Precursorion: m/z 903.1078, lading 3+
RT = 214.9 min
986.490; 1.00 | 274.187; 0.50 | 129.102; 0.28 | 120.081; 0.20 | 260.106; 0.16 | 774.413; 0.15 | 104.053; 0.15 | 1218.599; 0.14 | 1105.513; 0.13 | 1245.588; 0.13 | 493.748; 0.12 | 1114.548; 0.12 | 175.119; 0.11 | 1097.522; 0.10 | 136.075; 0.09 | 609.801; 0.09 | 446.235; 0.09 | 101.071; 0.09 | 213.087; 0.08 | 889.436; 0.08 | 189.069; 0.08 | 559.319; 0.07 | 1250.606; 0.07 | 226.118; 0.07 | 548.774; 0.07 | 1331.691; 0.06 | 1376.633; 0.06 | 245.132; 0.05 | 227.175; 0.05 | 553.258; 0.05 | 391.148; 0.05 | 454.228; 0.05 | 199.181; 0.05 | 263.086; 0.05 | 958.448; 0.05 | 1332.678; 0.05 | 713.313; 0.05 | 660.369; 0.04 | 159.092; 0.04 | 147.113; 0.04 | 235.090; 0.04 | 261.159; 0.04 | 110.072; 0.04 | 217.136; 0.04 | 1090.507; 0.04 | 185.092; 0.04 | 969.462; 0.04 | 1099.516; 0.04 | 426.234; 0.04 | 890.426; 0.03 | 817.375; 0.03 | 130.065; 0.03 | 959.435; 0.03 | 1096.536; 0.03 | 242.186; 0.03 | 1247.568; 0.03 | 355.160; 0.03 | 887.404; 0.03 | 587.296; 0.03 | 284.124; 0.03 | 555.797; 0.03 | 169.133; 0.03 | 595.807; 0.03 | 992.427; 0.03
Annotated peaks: {"y1 +R": 175.119, "y2 +V": 274.187, "y4 +GD": 446.235, "y5 +I": 559.319, "y6 +T": 660.369, "y7 +N": 774.413, "y8 +D": 889.436, "y9 +P": 986.490, "y9++": 493.748, "y10 +Q": 1114.548, "y11 +M": 1245.588, "y12 +M": 1376.633, "b2 +IK": 242.186, "b8": 887.404, "b9 +A": 958.448, "b10 +F": 1105.513, "b10++": 553.258, "b11 +L": 1218.599, "b11++": 609.801, "b12 +L": 1331.691, "y9-NH3": 969.462, "y10-H2O": 1096.536, "y10-NH3": 1097.522, "y10-H2O++": 548.774, "internal PD-CO": 185.092, "internal LL-CO": 199.181, "internal PD": 213.087, "internal LM-CO": 217.136, "internal QP": 226.118, "internal LL": 227.175, "internal LM": 245.132, "internal MQ": 260.106, "internal FL": 261.159, "internal MM": 263.086, "internal MMQ": 391.148, "immonium Q": 101.071, "immonium M": 104.053, "immonium F": 120.081}
Likeliest peptide: IKSEN(deam)GEQAFLLMMQPDNTIGDVR - 85%; else IKSENGEQ(deam)AFLLMMQPDNTIGDVR - 10%
Mods: deamidation on N5
Formula: C115H187N31O40S2
Mass error: +0.8 ppm
Intensity explained: 77%
Bonds covered: 16 of 23
Source protein: UBX domain-containing protein 11 (UBXN11, Q5T124)
Position in protein: 401-424
Stretches of unproven order: I1-K2, S3-Q8, G21-D22

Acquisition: In terms of species, the sample is from Homo sapiens. The sample: material: ejaculated spermatozoa. Digestion: trypsin. Spectra were acquired by HCD fragmentation.